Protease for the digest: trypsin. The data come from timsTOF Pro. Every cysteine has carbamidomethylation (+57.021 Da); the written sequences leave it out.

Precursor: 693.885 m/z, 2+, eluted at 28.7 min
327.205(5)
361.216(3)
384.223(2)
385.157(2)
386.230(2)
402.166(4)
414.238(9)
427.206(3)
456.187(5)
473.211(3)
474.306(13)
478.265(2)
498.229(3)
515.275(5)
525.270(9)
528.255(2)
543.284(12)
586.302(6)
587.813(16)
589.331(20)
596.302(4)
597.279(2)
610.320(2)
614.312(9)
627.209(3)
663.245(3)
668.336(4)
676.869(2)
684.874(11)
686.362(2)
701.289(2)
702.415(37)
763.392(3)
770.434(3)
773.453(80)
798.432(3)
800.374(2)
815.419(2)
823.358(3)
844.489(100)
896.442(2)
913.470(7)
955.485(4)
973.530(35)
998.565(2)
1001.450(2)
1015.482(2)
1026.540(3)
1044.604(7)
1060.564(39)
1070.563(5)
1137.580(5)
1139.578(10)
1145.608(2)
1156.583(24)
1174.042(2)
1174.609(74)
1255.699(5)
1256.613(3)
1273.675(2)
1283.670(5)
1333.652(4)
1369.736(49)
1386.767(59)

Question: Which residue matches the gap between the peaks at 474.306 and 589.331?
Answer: The gap equals 115.025 and corresponds to aspartate (D), which has a residue mass of 115.027.

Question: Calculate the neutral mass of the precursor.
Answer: Take the m/z, subtract 1.00728, multiply what remains by 2, and you get 1385.755 Da.

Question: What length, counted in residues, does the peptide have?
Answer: 13 amino acid residues.

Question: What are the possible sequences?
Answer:
1) LVNSEAALDIVSR (prob. 99%)

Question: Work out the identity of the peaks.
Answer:
  327.205 b3+
  361.216 y3+
  414.238 b4+
  474.306 y4+
  478.265 y9-H2O++
  525.270 b5-H2O+
  543.284 b5+
  587.813 y11++
  589.331 y5+
  596.302 b6-H2O+
  597.279 b6-NH3+
  614.312 b6+
  668.336 b7-NH3+
  684.874 parent-H2O++
  702.415 y6+
  773.453 y7+
  798.432 b8+
  844.489 y8+
  896.442 b9-NH3+
  913.470 b9+
  973.530 y9+
  1026.540 b10+
  1060.564 y10+
  1156.583 y11-H2O+
  1174.609 y11+
  1273.675 y12+
  1386.767 parent+

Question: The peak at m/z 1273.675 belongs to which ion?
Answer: It is y12+ at m/z 1273.675: the last 12 residues (VNSEAALDIVSR), charge 1+.